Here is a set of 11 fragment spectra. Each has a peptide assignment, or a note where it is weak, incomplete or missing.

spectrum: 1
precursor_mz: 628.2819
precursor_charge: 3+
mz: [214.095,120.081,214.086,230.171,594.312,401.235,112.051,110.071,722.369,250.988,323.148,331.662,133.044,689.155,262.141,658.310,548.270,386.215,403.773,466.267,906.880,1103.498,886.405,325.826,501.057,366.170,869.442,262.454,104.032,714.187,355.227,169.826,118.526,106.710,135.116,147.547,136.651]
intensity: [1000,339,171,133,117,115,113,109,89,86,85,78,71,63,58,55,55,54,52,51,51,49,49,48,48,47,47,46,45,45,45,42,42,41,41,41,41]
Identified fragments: y5 (658.310), b2 (401.235), b3 (548.270), y3-CH4SO (386.215), y5-CH4SO (594.312), y6-CH4SO (722.369), y7-CH4SO (869.442), b7-CH4SO (886.405), imm. H (110.071), imm. F (120.081), imm. C(cam) (133.044), tag ion (230.171)
Best match: (+229.16)-GNM(+15.99)NC(+57.02)GAFQAHQM(+15.99)R (confidence 0.60) or something else (confidence 0.40)

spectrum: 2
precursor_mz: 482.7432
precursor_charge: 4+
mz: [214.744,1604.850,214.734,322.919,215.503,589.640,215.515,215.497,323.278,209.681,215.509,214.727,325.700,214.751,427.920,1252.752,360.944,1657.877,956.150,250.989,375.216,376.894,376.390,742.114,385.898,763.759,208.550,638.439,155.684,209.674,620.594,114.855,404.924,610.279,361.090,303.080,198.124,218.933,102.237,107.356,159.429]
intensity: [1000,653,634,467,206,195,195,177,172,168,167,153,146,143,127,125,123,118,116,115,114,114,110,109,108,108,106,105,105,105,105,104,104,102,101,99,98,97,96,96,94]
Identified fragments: y13 (1657.877), b5 (610.279)
Best match: (+42.01)-MPLPEPSEQEGESVK(+229.16) (confidence 0.60) or something else (confidence 0.40)

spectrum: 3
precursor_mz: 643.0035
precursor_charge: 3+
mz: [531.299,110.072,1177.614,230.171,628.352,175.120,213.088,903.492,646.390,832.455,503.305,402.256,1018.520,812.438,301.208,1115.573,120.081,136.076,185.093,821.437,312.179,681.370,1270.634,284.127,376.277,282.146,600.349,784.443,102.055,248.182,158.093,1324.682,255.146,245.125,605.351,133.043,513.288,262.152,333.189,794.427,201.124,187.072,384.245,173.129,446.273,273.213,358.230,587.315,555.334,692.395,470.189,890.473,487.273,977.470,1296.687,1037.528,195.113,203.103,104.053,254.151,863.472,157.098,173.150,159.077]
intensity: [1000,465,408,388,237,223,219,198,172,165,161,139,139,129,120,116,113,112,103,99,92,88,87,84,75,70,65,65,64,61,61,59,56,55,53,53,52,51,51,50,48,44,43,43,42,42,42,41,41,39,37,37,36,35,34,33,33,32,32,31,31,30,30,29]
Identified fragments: y1 (175.120), y2 (262.152), y3 (333.189), y4 (446.273), y6 (646.390), y8 (832.455), y9 (903.492), y10 (1018.520), y11 (1115.573), b1 (301.208), b2 (402.256), b3 (531.299), b4 (628.352), b6 (812.438), y1-NH3 (158.093), y2-NH3 (245.125), b2-H2O (384.245), b3-H2O (513.288), b6-H2O (794.427), a1 (273.213), a3 (503.305), a6 (784.443), internal PS-CO (157.098), internal AS (159.077), internal LS-CO (173.129), internal PS (185.093), internal DA (187.072), internal PP (195.113), internal LS (201.124), internal PD (213.088), internal PPS (282.146), internal PDA (284.127), internal PDAGE (470.189), imm. E (102.055), tag ion (230.171)
Best match: (+229.16)-ATEPPSPDAGELSLASR (confidence 0.99)
Mods: a TMT 6/10/11-plex tag on the N-terminus
Monoisotopic mass: 1925.9897 Da
Precursor mass error: -0.5 ppm
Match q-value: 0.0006
Taxon: Homo sapiens

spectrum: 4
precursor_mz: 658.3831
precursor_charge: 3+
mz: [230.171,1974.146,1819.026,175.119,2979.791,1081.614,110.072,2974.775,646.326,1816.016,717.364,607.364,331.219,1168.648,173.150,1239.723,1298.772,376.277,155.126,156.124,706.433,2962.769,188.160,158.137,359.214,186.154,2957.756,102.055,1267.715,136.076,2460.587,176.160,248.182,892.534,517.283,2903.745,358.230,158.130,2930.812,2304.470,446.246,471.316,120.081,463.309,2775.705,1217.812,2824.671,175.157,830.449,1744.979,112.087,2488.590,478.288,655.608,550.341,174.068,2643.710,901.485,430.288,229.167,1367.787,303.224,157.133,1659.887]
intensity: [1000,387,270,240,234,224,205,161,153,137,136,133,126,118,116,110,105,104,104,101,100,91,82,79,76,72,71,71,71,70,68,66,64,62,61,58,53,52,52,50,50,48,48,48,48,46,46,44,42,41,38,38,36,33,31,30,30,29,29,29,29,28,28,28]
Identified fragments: y1 (376.277), y2 (463.309), y3 (550.341), y4 (607.364), y5 (706.433), y7 (892.534), b1 (331.219), b2 (478.288), b5 (1081.614), b6 (1168.648), b7 (1267.715), a1 (303.224), a7 (1239.723), imm. F (120.081), tag ion (230.171)
Best match: (+229.16)-TFMK(+229.16)DSVVGSSK(+229.16) (confidence 0.99)
Mods: a TMT 6/10/11-plex tag on the N-terminus, a TMT 6/10/11-plex tag on K4 and a TMT 6/10/11-plex tag on K12
Monoisotopic mass: 1972.1272 Da
Precursor mass error: +0.1 ppm
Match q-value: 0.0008
Taxon: Homo sapiens

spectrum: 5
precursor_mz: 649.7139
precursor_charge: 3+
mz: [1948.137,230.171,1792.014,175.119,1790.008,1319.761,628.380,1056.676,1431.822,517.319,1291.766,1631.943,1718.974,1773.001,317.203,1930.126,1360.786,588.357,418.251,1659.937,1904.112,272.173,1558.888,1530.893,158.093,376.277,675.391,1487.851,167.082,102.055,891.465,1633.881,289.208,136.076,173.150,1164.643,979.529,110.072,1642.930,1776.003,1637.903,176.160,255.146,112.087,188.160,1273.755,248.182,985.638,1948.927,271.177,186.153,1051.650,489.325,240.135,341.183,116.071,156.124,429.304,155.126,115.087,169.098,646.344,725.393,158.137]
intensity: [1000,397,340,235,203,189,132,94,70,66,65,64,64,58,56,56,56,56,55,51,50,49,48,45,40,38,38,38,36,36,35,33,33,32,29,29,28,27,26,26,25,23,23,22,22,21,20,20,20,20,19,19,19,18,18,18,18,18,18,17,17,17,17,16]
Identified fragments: y1 (175.119), y6 (628.380), y7 (985.638), y8 (1056.676), b1 (317.203), b2 (418.251), b3 (517.319), b4 (588.357), b5 (675.391), b7 (891.465), b9 (1319.761), b11 (1487.851), b12 (1558.888), b13 (1659.937), y1-NH3 (158.093), y2-NH3 (271.177), a1 (289.208), a3 (489.325), a9 (1291.766), a12 (1530.893), a13 (1631.943), internal PAA (240.135), internal PAAT (341.183), imm. E (102.055), imm. R-NH3 (112.087), tag ion (230.171)
Best match: (+229.16)-STVASSEAK(+229.16)PAATIR (confidence 0.99)
Mods: a TMT 6/10/11-plex tag on the N-terminus and a TMT 6/10/11-plex tag on K9
Monoisotopic mass: 1946.1202 Da
Precursor mass error: -0.2 ppm
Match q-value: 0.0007
Taxon: Homo sapiens

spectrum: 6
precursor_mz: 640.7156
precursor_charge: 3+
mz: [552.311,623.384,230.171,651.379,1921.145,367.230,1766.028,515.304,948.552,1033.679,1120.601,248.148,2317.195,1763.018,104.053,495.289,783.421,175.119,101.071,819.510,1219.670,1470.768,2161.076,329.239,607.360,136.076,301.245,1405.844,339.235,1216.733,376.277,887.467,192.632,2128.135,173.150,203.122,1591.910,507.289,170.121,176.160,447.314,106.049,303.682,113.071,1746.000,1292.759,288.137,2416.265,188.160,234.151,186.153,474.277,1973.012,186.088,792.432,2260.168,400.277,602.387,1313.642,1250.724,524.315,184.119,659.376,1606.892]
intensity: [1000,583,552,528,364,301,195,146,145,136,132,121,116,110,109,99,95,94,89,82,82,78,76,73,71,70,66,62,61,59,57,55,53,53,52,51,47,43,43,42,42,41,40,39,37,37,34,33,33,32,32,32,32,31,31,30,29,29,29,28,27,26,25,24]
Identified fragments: y1 (376.277), y2 (447.314), y5 (1033.679), y8 (1292.759), y9 (1405.844), y11 (1591.910), b1 (329.239), b2 (400.277), b3 (515.304), b7 (887.467), a1 (301.245), imm. Q (101.071), tag ion (230.171)
Best match: (+229.16)-VADISGDTQK(+229.16)AK(+229.16) (confidence 0.90)
Mods: a TMT 6/10/11-plex tag on the N-terminus, a TMT 6/10/11-plex tag on K10 and a TMT 6/10/11-plex tag on K12
Monoisotopic mass: 1919.1296 Da
Precursor mass error: -2.4 ppm
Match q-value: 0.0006
Taxon: Homo sapiens

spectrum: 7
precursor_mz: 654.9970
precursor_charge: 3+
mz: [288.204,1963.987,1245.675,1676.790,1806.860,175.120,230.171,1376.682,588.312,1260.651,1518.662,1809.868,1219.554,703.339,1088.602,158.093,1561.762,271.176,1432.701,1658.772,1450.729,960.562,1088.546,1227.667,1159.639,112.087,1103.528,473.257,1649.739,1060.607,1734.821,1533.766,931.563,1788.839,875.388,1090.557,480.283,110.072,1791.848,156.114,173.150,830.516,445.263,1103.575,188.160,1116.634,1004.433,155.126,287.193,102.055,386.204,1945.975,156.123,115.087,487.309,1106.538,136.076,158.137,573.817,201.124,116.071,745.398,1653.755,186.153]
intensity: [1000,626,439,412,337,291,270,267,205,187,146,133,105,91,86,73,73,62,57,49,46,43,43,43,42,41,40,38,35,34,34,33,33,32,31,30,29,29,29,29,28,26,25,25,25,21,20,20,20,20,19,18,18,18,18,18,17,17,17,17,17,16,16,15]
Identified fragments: y1 (175.120), y2 (288.204), y5 (588.312), y6 (703.339), y8 (875.388), y9 (1004.433), y13 (1676.790), b1 (287.193), b3 (473.257), b4 (830.516), b5^2 (480.283), b6 (1088.602), b8 (1260.651), b10 (1432.701), y1-NH3 (158.093), y2-NH3 (271.176), y3-NH3 (386.204), b12-NH3 (1658.772), a3 (445.263), a6 (1060.607), internal EK(+229.16) (487.309), internal EK(+229.16)EE (745.398), imm. E (102.055), imm. R-NH3 (112.087), tag ion (230.171)
Best match: (+229.16)-GGEK(+229.16)EEGDDGQDLR (confidence 0.99)
Mods: a TMT 6/10/11-plex tag on the N-terminus and a TMT 6/10/11-plex tag on K4
Monoisotopic mass: 1961.9696 Da
Precursor mass error: -0.2 ppm
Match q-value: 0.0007
Taxon: Homo sapiens

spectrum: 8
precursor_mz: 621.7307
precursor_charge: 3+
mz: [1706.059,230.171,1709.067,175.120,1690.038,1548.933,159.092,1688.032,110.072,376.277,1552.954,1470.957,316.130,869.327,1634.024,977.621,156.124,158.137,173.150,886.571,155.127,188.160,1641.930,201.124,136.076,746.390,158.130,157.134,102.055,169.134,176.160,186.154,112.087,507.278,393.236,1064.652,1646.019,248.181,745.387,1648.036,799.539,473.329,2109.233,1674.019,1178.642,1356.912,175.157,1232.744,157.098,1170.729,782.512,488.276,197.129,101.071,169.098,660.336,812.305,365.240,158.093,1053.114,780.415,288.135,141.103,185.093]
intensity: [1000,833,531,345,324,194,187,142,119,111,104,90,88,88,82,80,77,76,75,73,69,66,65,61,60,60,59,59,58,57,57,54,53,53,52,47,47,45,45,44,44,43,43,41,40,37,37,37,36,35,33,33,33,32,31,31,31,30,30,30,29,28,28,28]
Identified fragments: y1 (175.120), y5 (799.539), y6 (886.571), y8 (1356.912), y9 (1470.957), b1 (393.236), b2 (507.278), b4 (977.621), b5 (1064.652), b7 (1232.744), y1-NH3 (158.093), y5-NH3 (782.512), a1 (365.240), imm. R-NH3 (112.087), imm. Y (136.076), tag ion (230.171)
Best match: (+229.16)-YNLK(+229.16)SPAVK(+229.16)R (confidence 0.99)
Mods: a TMT 6/10/11-plex tag on the N-terminus, a TMT 6/10/11-plex tag on K4 and a TMT 6/10/11-plex tag on K9
Monoisotopic mass: 1862.1710 Da
Precursor mass error: -0.4 ppm
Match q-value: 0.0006
Taxon: Homo sapiens

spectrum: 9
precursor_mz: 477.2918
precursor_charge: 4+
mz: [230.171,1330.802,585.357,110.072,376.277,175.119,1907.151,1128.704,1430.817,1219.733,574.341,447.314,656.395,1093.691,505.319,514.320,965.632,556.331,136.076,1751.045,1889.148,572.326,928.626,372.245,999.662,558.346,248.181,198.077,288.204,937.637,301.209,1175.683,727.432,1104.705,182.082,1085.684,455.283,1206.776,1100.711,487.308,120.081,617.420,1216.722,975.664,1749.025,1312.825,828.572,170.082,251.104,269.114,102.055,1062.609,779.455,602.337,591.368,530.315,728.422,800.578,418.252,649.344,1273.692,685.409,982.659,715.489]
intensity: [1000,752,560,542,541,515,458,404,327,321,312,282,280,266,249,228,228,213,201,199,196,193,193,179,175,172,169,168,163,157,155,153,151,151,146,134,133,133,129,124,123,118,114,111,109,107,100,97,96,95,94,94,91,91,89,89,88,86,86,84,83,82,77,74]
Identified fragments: y1 (376.277), y2 (505.319), y4 (975.664), y5 (1104.705), y6 (1219.733), b1 (301.209), b2 (372.245), b4 (574.341), y2-H2O (487.308), b3-H2O (455.283), b4-H2O (556.331), imm. E (102.055), tag ion (230.171)
Best match: (+229.16)-AATTLDEK(+229.16)IEK(+229.16) (confidence 0.99)
Mods: a TMT 6/10/11-plex tag on the N-terminus, a TMT 6/10/11-plex tag on K8 and a TMT 6/10/11-plex tag on K11
Monoisotopic mass: 1905.1391 Da
Precursor mass error: -0.5 ppm
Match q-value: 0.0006
Taxon: Homo sapiens

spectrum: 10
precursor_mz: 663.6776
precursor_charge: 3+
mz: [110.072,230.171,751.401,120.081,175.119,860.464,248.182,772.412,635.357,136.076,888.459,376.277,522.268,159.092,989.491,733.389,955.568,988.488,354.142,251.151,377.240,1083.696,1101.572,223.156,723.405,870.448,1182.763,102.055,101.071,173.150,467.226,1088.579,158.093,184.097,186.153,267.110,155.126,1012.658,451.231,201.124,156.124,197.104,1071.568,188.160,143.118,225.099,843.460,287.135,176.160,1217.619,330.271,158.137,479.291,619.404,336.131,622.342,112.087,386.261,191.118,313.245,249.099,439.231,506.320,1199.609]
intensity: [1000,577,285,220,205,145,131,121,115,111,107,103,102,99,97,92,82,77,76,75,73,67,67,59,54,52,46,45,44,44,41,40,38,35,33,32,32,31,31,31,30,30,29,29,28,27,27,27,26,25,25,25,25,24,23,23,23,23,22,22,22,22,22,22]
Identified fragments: y1 (175.119), y3 (451.231), y4 (522.268), y5 (635.357), y6 (772.412), y8 (988.488), y9 (1101.572), b1 (377.240), b4 (751.401), b5 (888.459), b7 (1088.579), b8 (1217.619), y1-NH3 (158.093), y2-NH3 (287.135), b4-H2O (733.389), b5-H2O (870.448), b8-H2O (1199.609), a4 (723.405), a5 (860.464), internal SH-CO (197.104), internal LS (201.124), internal HL-CO (223.156), internal SH (225.099), internal EH-H2O (249.099), internal HL (251.151), internal EH (267.110), internal SEH-H2O (336.131), internal SEH (354.142), internal HLSE (467.226), imm. E (102.055), imm. H (110.072), imm. R-NH3 (112.087), imm. F (120.081), imm. W (159.092), tag ion (230.171)
Best match: (+229.16)-FTWSHLSEHLAFER (confidence 0.99)
Mods: a TMT 6/10/11-plex tag on the N-terminus
Monoisotopic mass: 1988.0107 Da
Precursor mass error: +0.1 ppm
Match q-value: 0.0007
Taxon: Homo sapiens

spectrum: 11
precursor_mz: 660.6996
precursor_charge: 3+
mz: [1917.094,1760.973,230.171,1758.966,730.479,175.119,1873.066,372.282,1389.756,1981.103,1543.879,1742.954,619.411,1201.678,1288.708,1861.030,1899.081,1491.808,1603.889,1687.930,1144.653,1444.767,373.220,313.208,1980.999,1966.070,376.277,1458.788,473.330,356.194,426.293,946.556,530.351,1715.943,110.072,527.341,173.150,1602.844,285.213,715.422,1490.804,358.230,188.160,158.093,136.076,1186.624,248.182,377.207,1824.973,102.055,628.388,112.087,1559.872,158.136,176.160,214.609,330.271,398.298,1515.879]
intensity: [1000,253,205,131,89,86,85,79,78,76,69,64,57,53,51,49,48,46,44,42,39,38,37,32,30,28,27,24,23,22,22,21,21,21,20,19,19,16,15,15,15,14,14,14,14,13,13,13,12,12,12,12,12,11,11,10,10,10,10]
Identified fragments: y1 (175.119), y3 (373.220), y4 (730.479), y6 (946.556), y8 (1144.653), y9 (1201.678), y10 (1288.708), y11 (1389.756), y12 (1490.804), y13 (1603.889), b1 (377.207), y1-NH3 (158.093), y3-NH3 (356.194), b2-CH4SO (426.293), b3-CH4SO (527.341), b4-CH4SO (628.388), b5-CH4SO (715.422), b10-CH4SO (1186.624), b11-CH4SO (1543.879), imm. E (102.055), imm. R-NH3 (112.087), tag ion (230.171)
Best match: (+229.16)-M(+15.99)ITTSGPTSEK(+229.16)PTR (confidence 0.99)
Mods: a TMT 6/10/11-plex tag on the N-terminus, oxidation on M1 and a TMT 6/10/11-plex tag on K11
Monoisotopic mass: 1979.0763 Da
Precursor mass error: +0.3 ppm
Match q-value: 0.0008
Taxon: Homo sapiens

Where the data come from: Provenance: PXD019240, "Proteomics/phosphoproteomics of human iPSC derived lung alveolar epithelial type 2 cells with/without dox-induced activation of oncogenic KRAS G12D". Sample from Homo sapiens. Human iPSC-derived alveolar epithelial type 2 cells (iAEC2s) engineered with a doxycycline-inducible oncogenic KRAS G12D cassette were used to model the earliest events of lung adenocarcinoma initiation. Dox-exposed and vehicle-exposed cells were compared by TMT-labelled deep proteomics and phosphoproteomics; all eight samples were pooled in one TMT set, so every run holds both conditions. The protein sample was treated with trypsin for digestion. Acquired on Q Exactive HF-X. These are deconvoluted peaks, so an ion of higher charge, the precursor included, can appear at its 1+ m/z.